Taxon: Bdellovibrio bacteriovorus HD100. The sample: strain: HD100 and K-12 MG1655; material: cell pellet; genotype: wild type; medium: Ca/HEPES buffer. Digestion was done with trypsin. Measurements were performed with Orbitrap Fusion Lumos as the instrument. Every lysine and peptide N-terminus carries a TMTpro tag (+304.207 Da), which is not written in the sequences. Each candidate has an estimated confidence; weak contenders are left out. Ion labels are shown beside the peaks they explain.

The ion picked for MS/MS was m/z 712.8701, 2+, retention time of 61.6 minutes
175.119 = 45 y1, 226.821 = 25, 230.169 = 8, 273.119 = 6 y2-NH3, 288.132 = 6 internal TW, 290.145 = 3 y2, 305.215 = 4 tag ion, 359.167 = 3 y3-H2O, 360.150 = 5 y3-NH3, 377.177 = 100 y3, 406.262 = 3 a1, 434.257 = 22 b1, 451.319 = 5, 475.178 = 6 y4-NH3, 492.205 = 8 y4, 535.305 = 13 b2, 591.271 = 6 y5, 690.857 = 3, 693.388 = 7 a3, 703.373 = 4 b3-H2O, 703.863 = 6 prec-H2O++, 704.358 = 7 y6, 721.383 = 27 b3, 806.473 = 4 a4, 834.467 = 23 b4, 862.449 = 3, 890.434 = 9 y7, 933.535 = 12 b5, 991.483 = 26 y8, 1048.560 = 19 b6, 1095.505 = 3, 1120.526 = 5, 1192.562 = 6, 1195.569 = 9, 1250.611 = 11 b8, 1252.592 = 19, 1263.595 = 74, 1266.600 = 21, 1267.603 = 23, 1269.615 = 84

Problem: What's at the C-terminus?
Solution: That is arginine (R).

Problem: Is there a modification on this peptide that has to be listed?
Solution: None to report.

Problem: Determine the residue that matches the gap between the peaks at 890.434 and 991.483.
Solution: They sit 101.049 apart, and that matches threonine (T) (residue mass 101.048).

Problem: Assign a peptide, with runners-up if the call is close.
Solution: ETWLVDSDR
How sure: 0.99

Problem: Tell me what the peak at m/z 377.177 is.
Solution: The ion y3 gives the peak at m/z 377.177; it corresponds to the last 3 residues (SDR), charge 1+.

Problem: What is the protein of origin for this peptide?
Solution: Uncharacterized protein (Bd3774, Q6MGZ1), residues 61 to 69.

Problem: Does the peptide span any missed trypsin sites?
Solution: No.